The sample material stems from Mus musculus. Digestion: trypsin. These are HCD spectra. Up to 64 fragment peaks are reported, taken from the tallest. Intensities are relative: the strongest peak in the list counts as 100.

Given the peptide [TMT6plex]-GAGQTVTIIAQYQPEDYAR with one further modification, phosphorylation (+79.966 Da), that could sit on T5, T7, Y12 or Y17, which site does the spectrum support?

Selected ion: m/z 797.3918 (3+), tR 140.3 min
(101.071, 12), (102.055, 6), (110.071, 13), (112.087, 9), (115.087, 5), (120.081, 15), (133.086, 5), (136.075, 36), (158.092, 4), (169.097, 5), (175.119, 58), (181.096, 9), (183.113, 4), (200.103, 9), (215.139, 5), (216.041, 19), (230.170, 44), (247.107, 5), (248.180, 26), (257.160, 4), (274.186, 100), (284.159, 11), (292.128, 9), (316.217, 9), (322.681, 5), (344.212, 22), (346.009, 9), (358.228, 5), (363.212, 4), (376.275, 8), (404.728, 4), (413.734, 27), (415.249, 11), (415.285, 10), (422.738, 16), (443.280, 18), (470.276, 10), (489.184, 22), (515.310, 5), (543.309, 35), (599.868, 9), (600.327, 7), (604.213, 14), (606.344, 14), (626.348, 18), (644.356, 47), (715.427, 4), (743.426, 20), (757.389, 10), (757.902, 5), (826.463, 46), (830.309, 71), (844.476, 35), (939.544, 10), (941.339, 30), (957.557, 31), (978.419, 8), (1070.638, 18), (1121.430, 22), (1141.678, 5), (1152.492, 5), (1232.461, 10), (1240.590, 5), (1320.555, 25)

The modification sits at Y17, so the peptide is [TMT6plex]-GAGQTVTIIAQYQPEDY[Phospho]AR. Modification at Y17 explains y3 at 489.184, y4 at 604.213 and y6 at 830.309; modification at Y12 does not. The assignment to Y17 agrees with y6 at 830.309, b7 at 844.476 and b8 at 957.557, while the assignment to T7 does not. The signal assigned to b5 at 644.356, y6 at 830.309 and b7 at 844.476 is compatible with Y17 and not with T5.

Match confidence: almost certain
Fragment assignments:
immonium Q: 101.071
immonium E: 102.055
immonium R-NH3: 112.087
immonium Y: 136.075
y1-NH3: 158.092
y1: 175.119
int AQ: 200.103
int TI: 215.139
immonium Y(ph): 216.041
cleaved tag: 230.170
int QY: 292.128
b2: 358.228
b3: 415.249
y3: 489.184
a4: 515.310
b4: 543.309
y4: 604.213
b5-H2O: 626.348
b5: 644.356
a6: 715.427
b6: 743.426
b7-H2O: 826.463
y6: 830.309
b7: 844.476
b8-H2O: 939.544
y7-NH3: 941.339
b8: 957.557
b9: 1070.638
y8: 1121.430
b10: 1141.678
y9-NH3: 1232.461